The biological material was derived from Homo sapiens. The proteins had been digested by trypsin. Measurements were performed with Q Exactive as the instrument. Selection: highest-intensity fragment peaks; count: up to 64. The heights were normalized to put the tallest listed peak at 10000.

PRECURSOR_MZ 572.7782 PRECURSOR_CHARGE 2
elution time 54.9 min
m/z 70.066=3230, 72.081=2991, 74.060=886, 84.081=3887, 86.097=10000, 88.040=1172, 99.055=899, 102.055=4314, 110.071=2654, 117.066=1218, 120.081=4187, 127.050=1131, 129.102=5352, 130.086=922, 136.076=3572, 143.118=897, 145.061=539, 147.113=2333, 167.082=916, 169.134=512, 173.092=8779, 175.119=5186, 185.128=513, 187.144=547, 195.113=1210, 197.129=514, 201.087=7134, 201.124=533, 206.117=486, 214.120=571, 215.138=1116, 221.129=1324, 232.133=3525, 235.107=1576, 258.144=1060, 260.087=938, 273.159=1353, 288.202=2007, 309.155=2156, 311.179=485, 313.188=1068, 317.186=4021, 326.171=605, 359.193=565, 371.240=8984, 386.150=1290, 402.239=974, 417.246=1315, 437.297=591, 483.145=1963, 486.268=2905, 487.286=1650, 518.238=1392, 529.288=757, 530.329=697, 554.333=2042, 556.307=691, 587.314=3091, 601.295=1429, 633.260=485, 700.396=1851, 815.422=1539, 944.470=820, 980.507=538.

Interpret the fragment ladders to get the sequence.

The precursor at m/z 572.7782 with charge 2+ has a neutral mass of 1143.542 Da.

We read the y series from the C-terminus, starting from water plus a proton (19.018):
y1 175.119: +156.101 = R
y3 371.240: +196.121 = a gap (could be P + V, in either order)
y4 486.268: +115.028 = D
y5 587.314: +101.046 = T
y6 700.396: +113.082 = L/I
y7 815.422: +115.026 = D
y8 944.470: +129.048 = E
From the final y ion to the whole peptide (MH+): 200.08 = a gap (could be A + E, or C + P, in either order)

From these steps alone: [200.08 Da]EDLTD[196.121 Da]R. I and L are not distinguished.

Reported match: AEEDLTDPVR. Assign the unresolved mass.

- AE: calculated 200.080, observed 200.08
- PV: calculated 196.121, observed 196.121
Its calculated mass is 1143.541 Da, and the precursor gives 1143.542.

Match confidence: very strong, 99%
Peak annotations:
- 175.119: y1
- 371.240: y3
- 486.268: y4
- 587.314: y5
- 700.396: y6
- 815.422: y7
- 944.470: y8
- 201.087: b2
- 173.092: a2
- 169.134: int. PV-CO
- 187.144: int. LT-CO
- 197.129: int. PV
- 215.138: int. LT
- 70.066: P immonium
- 72.081: V immonium
- 74.060: T immonium
- 86.097: L/I immonium
- 88.040: D immonium
- 102.055: E immonium